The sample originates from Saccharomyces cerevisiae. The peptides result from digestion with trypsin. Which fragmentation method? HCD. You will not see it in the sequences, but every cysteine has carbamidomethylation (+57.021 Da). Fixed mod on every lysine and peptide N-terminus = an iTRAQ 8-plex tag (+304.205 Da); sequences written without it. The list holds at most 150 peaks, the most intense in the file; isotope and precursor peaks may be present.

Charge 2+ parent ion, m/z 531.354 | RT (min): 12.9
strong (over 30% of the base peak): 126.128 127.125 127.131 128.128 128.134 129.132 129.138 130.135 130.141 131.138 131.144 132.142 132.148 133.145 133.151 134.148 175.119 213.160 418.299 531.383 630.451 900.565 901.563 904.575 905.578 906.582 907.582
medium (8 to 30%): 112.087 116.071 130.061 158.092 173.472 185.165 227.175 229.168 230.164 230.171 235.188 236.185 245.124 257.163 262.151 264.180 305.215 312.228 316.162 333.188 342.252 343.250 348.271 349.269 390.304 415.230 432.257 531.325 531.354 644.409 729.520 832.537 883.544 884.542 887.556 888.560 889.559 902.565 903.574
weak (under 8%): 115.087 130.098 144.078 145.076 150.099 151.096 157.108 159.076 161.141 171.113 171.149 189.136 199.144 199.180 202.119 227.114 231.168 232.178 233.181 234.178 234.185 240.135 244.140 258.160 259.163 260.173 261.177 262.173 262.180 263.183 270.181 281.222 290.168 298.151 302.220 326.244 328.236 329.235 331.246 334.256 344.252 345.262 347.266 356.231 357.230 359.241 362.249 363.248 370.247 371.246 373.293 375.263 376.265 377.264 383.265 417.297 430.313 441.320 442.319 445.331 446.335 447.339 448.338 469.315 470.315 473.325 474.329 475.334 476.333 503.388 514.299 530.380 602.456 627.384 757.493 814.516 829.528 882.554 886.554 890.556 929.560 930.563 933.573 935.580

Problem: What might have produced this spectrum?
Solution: IIVVASR, secure, 98%

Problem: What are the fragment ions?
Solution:
y1 +R	175.119
y2 +S	262.151
y3 +A	333.188
y4 +V	432.257
y6 +IV	644.409
b1 +I	418.299
b3 +IV	630.451
b4 +V	729.520
y1-H2O	157.108
y1-NH3	158.092
y2-H2O	244.140
y2-NH3	245.124
y3-NH3	316.162
y4-NH3	415.230
y5-NH3	514.299
y5-H2O++	257.163
y6-NH3	627.384
a1	390.304
a2	503.388
a3	602.456
parent++	531.354
internal VVA	270.181
internal IVV	312.228
internal IVVA	383.265
Imm-R-NH3	112.087
whole tag	305.215

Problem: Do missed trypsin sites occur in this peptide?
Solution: The peptide contains none.